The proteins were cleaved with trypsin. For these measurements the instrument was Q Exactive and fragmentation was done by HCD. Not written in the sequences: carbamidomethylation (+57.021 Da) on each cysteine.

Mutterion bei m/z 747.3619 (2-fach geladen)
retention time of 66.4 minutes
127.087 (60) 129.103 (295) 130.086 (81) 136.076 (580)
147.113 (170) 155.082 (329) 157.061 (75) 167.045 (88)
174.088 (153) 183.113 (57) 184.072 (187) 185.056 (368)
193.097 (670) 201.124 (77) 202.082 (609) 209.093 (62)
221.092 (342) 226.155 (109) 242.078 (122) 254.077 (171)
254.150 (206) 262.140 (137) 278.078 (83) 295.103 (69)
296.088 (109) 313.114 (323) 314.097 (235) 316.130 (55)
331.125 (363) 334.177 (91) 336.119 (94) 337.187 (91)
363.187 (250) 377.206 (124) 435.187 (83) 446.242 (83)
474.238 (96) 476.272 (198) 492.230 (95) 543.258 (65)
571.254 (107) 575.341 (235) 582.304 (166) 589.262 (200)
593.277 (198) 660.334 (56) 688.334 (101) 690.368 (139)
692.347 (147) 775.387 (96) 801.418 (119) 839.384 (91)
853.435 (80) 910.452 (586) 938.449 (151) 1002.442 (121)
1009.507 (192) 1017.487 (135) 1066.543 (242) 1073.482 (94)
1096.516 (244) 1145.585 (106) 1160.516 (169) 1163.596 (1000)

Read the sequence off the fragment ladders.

The neutral mass is 1492.709 Da for the 2+ precursor at m/z 747.3619.

y series, reading in from the C-terminus, initial value water plus a proton (19.018):
y1 147.113: +128.095 = K
y2 262.140: +115.027 = D
y3 363.187: +101.047 = T
y4 476.272: +113.085 = L/I
y5 575.341: +99.069 = V
y6 690.368: +115.027 = D
y7 853.435: +163.067 = Y
y8 910.452: +57.017 = G
y 1066.543: +156.091 = perhaps R, or G + V (order unknown)
y 1163.596: +97.053 = P
How far from the last y ion to MH+? 330.12 = a gap of unknown composition

b ladder as read from the N-terminus, with a proton (1.007) as the base:
b2 202.082: +201.075 = perhaps N + S (order unknown)
b3 331.125: +129.043 = E

Combined: (201.075 Da)EP(156.091 Da)GYDVLTDK. These steps give only the mass of each gap. L stands for leucine or isoleucine, which have the same mass.

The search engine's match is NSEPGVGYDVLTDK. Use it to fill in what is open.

- NS: calculated 201.075, observed 201.075
- GV: calculated 156.090, observed 156.091
Peptide mass: 1492.705 Da (calculated).

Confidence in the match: 99%
Marked peaks: y1 = 147.113, y2 = 262.140, y3 = 363.187, y4 = 476.272, y5 = 575.341, y6 = 690.368, y7 = 853.435, y8 = 910.452, y10 = 1066.543, y11 = 1163.596, y11++ = 582.304, b2 = 202.082, b3 = 331.125, y1-H2O = 129.103, y1-NH3 = 130.086, y11-H2O = 1145.585, b2-H2O = 184.072, b2-NH3 = 185.056, b3-H2O = 313.114, b3-NH3 = 314.097, a2 = 174.088, int PG-CO = 127.087, int PG = 155.082, int GY-CO = 193.097, int GY = 221.092, int PGV = 254.150, int GYD = 336.119, int VGYD = 435.187, int PGVGY = 474.238, int PGVGYD = 589.262, Y immonium = 136.076